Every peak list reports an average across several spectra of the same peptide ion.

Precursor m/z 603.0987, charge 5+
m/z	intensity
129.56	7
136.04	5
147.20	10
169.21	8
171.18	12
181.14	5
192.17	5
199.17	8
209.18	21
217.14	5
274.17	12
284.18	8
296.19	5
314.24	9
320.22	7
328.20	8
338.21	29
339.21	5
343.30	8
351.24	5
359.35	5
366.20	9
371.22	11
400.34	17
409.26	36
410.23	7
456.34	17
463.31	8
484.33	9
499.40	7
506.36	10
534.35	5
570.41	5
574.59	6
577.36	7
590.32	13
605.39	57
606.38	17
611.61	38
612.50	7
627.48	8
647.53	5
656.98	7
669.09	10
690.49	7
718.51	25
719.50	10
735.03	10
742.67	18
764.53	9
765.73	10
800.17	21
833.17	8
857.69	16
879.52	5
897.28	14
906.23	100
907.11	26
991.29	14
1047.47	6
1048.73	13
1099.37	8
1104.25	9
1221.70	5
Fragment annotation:
906.23: y16^2+
605.39: b6
611.61: y11^2+
409.26: b4
338.21: b3
718.51: b7
800.17: y14^2+
209.18: b2
742.67: y13^2+
400.34: y4
606.38: b6 isotope
857.69: y15^2+
991.29: y18^2+
1048.73: y19^2+
669.09: y12^2+
506.36: b5
765.73: y21^3+
719.50: b7 isotope
147.20: y1
764.53: y8
314.24: y7^2+
627.48: y7
1099.37: y20^2+
343.30: y3
320.22: b3-H2O
577.36: a6
499.40: y5
410.23: b4 isotope
690.49: a7
879.52: y9
570.41: y6
181.14: a2
Ranking:
- AHEAPVLPTDGLPDDFDWRDHGAVGPVK (0.99)
Molecular formula: C135H199N37O42 | Theoretical neutral mass: 3010.4573 Da | Share of listed intensity explained: 68% | Bonds covered: 23 of 27 | Protein: Cysteine proteinase 1 (CCP1, Q10716) | Species: Zea mays

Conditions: The sample was obtained from Zea mays. Peptides were fragmented with HCD. MS2 resolution: low (0.5 m/z tolerance).